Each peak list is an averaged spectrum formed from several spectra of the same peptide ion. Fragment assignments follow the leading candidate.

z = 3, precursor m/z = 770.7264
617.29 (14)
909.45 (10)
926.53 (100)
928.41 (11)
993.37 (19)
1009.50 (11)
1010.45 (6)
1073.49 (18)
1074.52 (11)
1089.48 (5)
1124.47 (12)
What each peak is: 617.29 y(5); 926.53 y(8); 1073.49 y(9); 1124.47 b(12); 909.45 y(8)-NH3; 993.37 b(11)-H2O; 1074.52 y(9) 13C
Possible sequences:
  TGYSAQGTGSTLIM[Oxidation]PVLDNQLK [60%]
  something else [40%]

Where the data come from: This one is from Zea mays. Which fragmentation method? HCD. Fragment tolerance: 0.5 m/z.